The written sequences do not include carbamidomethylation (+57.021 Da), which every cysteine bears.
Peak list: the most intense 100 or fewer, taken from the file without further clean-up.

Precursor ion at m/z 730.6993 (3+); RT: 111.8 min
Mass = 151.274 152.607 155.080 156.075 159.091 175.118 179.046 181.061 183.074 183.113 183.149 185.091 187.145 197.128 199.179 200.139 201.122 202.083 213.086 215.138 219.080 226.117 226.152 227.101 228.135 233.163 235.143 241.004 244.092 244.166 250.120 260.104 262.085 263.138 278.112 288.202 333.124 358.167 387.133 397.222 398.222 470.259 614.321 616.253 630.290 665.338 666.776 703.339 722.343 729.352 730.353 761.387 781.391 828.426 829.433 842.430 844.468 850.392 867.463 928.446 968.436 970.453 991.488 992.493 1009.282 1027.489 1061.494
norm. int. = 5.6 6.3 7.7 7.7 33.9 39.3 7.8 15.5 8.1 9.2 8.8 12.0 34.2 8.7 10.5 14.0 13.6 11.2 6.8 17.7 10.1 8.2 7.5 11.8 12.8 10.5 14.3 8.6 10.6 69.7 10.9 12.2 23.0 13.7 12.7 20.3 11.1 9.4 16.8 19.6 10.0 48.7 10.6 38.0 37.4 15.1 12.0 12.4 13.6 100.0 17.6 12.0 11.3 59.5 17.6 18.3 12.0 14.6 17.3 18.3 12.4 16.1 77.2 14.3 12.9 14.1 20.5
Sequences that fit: {"NM(ox)APWIIGSNVYVVCPEPK": "probable"}
Modified residues: oxidation on M2
Calculated mass: 2189.0649 Da
Precursor error: +5.1 ppm
Matched intensity: 41%
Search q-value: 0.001
Order not shown by the fragments: N1-M2, P4-W5, G8-V11, P16-E17, P18-K19
Annotated peaks: y_2 = 244.166, y_4 = 470.259, y_5 = 630.290, y_7 = 828.426, y_8 = 991.488, b_2 = 262.085, b_3 = 333.124, b_5 = 616.253, b_7 = 842.430, y_2-H2O = 226.152, b_6-CH4SO = 665.338, CPE internal = 387.133, PWI internal = 397.222, imm. W = 159.091, PWI internal iso1 = 398.222, y_7 iso1 = 829.433, y_8 iso1 = 992.493

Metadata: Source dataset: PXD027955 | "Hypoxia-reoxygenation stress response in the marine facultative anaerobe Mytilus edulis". Species: Mytilus edulis. Experimental condition: material: digestive gland mitochondria; extract: phosphoprotein enrichment; treatment: hypoxia-reoxygenation (10 min anoxia, 15 min reoxygenation). Enzymatic digestion was performed using trypsin. Note that the instrument was Q Exactive.